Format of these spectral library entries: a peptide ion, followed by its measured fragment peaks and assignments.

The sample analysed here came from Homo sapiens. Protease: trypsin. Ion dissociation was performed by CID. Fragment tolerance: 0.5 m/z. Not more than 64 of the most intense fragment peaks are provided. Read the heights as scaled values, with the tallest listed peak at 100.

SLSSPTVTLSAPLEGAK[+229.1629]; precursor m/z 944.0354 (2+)
376.39(5) (y1+)
504.45(8) (y3+)
633.41(4) (y4+)
636.36(9)
654.37(7) (b7-H2O+)
672.45(5) (b7+)
737.46(5)
755.41(4) (b8-H2O+)
756.82(13)
757.55(18)
794.48(4)
800.71(7) (y14++)
801.58(4)
808.58(4)
832.44(6)
833.48(4)
842.63(4)
843.54(100) (y6+)
844.50(54) (y6+ isotope)
845.40(10)
850.48(13)
851.50(6)
868.55(10) (b9-H2O+)
869.56(4) (b9-H2O+ isotope)
886.52(6) (b9+)
899.53(9)
900.44(7)
909.51(4)
912.44(4)
914.62(41) (y7+)
915.58(23) (y7+ isotope)
916.61(6)
919.33(5)
921.43(9)
922.31(6)
923.31(4)
926.32(8)
927.07(4)
927.87(5)
935.29(6)
955.57(7) (b10-H2O+)
973.62(7) (b10+)
974.53(4) (b10+ isotope)
990.57(7)
991.56(6)
1001.63(52) (y8+)
1002.62(33) (y8+ isotope)
1003.57(7)
1008.56(17)
1009.53(12)
1026.60(15) (b11-H2O+)
1027.55(10) (b11-H2O+ isotope)
1044.63(10) (b11+)
1045.58(7) (b11+ isotope)
1114.71(18) (y9+)
1115.73(10) (y9+ isotope)
1215.75(49) (y10+)
1216.76(36) (y10+ isotope)
1217.80(10)
1314.83(5) (y11+)
1315.81(4) (y11+ isotope)
1511.92(4) (b16+)
1512.89(7) (y13+)
1513.99(4) (y13+ isotope)
Confidence in the match: 0.99

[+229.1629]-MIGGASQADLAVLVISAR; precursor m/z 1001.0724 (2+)
361.22(24) (b1+)
446.37(16) (a2+ or y4+)
474.36(26) (b2+)
531.45(21) (b3+)
545.41(20) (y5+)
586.41(12)
587.39(20)
588.34(27) (b4+)
623.18(22)
658.45(17) (y6+)
659.38(33) (b5+)
746.43(15) (b6+)
757.56(16) (y7+)
828.55(14) (y8+)
874.49(16) (b7+)
875.54(14)
879.98(14)
905.56(12)
928.73(13)
941.64(100) (y9+)
942.62(74) (y9+ isotope)
943.64(20)
945.53(16) (b8+)
949.29(14)
967.24(14)
975.37(47)
976.12(21)
979.72(20)
983.81(63)
984.68(39)
988.25(28)
990.07(20)
992.44(43) (prec-H2O++)
993.24(19)
1056.65(25) (y10+)
1057.70(15) (y10+ isotope)
1060.55(92) (b9+)
1061.51(64) (b9+ isotope)
1062.57(12)
1127.71(25) (y11+)
1128.72(18) (y11+ isotope)
1173.67(12) (b10+)
1185.79(17)
1220.46(34)
1221.31(49)
1244.74(24) (b11+)
1245.80(14) (b11+ isotope)
1255.81(17) (y12+)
1256.81(18)
1342.86(29) (y13+)
1343.83(54) (b12+)
1344.79(27) (b12+ isotope)
1413.86(14) (y14+)
1471.01(13)
1471.95(14)
1527.93(51) (y16+)
1528.90(70)
1529.92(26)
1555.86(12) (b14+)
1556.91(15) (b14+ isotope)
1641.05(30) (y17+)
1642.03(33) (y17+ isotope)
1844.11(13)
1845.13(15)
Confidence in the match: 0.99